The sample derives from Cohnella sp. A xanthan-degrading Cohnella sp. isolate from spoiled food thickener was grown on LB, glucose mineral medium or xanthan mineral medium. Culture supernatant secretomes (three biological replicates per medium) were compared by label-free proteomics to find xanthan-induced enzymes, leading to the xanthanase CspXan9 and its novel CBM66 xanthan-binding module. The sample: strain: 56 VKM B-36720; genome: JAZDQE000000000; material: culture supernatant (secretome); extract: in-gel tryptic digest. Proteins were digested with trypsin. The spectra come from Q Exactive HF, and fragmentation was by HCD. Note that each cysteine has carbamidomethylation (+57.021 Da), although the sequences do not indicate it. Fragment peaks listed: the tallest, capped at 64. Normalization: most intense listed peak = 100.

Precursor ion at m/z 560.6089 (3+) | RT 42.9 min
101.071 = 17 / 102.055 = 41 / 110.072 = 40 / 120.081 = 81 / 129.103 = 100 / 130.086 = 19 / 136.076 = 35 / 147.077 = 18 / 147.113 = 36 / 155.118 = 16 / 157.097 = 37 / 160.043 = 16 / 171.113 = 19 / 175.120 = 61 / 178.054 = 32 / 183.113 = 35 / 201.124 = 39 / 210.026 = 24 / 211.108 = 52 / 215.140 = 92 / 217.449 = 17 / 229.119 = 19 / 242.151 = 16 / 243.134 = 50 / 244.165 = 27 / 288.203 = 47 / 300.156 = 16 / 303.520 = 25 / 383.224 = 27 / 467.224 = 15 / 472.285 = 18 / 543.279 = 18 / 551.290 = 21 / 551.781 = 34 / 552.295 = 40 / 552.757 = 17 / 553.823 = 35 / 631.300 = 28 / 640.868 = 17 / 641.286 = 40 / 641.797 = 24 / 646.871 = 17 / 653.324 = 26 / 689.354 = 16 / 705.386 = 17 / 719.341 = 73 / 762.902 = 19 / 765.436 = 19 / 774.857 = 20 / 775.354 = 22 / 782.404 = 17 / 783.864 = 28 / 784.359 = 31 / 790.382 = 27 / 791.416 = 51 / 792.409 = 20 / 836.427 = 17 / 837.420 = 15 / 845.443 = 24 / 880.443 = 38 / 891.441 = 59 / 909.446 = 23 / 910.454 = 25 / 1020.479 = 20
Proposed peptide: IEGVNFETHSVYER
Confidence: very high
Runners-up: n/a
Formula: C74H110N20O25 | Monoisotopic mass: 1678.7951 Da | Error: +5.8 ppm | Matched intensity: 39% | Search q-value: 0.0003 | From protein: O-antigen ligase family protein (KB449_35500, A0ABT6TVE3) | Measured neutral mass: 1678.805 Da
Interpreted peaks:
102.055	imm E
110.072	imm H
120.081	imm F
136.076	imm Y
175.120	y1
215.140	a2
243.134	b2
300.156	b3
467.224	y3
641.286	y10 2+
653.324	y5
719.341	y12 2+
774.857	y13-H2O 2+
775.354	y13-NH3 2+
783.864	y13 2+
784.359	y13 2+ isotope
790.382	y6
891.441	y7
1020.479	y8